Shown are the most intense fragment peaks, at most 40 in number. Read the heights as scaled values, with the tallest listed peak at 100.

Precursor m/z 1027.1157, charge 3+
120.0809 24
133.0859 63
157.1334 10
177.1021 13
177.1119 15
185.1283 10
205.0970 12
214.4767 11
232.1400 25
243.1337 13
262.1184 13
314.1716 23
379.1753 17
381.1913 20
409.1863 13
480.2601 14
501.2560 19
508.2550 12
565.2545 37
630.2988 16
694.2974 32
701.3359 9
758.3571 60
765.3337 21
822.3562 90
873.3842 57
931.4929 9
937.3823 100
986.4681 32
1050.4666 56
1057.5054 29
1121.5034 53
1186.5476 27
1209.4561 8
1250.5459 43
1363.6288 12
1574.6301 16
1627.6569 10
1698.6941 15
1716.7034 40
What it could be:
1. GFGFVEM(ox)SSDKEEDAAIEALDGAEWM(ox)GR (0.99)
Modifications: oxidation on M7 and oxidation on M26 | Elemental formula: C131H195N33O49S2 | Theoretical neutral mass: 3078.3223 Da | Backbone bonds with an ion: 16 of 27 | Protein: RNA-binding protein (ssr1480, P73557) | Protein's organism: Synechocystis sp. | Measured neutral mass: 3078.325 Da
Marked peaks: 232.1400: y2; 379.1753: y3; 565.2545: y4; 694.2974: y5; 765.3337: y6; 822.3562: y7; 937.3823: y8; 1050.4666: y9; 1121.5034: y10; 1250.5459: y11; 1363.6288: y12; 205.0970: b2; 262.1184: b3; 409.1863: b4; 508.2550: b5; 1574.6301: b14; 1716.7034: b16; 501.2560: y4-CH4SO; 630.2988: y5-CH4SO; 701.3359: y6-CH4SO; 758.3571: y7-CH4SO; 873.3842: y8-CH4SO; 986.4681: y9-CH4SO; 1057.5054: y10-CH4SO; 1186.5476: y11-CH4SO; 1627.6569: b15-H2O; 1698.6941: b16-H2O; 177.1021: a2; 381.1913: a4; 480.2601: a5; 157.1334: int AI-CO; 185.1283: int AI; 243.1337: int IE; 314.1716: int AIE; 120.0809: immonium F

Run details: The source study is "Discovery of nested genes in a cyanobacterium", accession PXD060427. Taxon: Synechocystis sp. PCC 6803. High-density culture, rhamnose induction 24 h, bead lysis, DDM solubilisation, anti-FLAG M2 co-IP, FLAG peptide elution; Lys-C/trypsin digestion, StageTip cleanup; EASY-nLC 1200 C18 36 min gradient, Q Exactive HF DDA top7 HCD. Sample conditions: strain: PCC 6803; material: cells; genotype: wild type with plasmid pVZ322S expressing Chr1_116115-3xFLAG; treatment: bait: Chr1_116115-3xFLAG; time: 24 h after rhamnose induction; medium: CD medium (high-density cultivation); extract: anti-FLAG co-immunoprecipitation eluate. Cleavage enzyme: trypsin. What were the spectra measured on? Q Exactive HF. Fragments with a clear isotope pattern were recalculated as singly charged ions.